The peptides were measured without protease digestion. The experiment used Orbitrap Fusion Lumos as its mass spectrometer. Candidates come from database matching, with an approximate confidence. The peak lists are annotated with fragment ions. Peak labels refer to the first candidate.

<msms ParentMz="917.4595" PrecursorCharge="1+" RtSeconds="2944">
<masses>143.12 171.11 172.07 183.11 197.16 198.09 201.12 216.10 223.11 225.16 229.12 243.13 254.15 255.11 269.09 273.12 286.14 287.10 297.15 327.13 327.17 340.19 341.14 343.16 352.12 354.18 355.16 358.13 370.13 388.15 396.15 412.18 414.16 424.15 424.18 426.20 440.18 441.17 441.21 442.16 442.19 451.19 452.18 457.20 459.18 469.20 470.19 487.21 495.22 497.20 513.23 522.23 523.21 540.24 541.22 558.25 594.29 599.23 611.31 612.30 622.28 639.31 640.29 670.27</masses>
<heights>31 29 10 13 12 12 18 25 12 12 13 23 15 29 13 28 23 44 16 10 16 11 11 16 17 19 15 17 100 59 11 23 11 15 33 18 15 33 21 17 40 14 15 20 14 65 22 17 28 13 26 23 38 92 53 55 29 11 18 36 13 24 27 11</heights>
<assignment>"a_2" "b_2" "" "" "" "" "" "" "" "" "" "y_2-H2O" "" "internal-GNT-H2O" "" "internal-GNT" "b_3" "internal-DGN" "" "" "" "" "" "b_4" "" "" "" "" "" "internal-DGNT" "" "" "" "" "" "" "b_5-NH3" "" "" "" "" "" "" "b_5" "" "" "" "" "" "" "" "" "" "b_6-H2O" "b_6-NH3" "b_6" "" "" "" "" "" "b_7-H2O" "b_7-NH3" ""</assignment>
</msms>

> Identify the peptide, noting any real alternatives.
{"AVDGNTVEL": "very strong, 99%"}

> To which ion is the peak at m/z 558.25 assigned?
m/z 558.25 corresponds to b_6, i.e. the first 6 residues (AVDGNT), charge 1+.

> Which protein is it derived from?
Heterogeneous nuclear ribonucleoprotein A0 (HNRNPA0, Q13151), residues 71 to 79.

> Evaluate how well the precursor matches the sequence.
Error +2.2 ppm vs. calculated m/z 917.4575.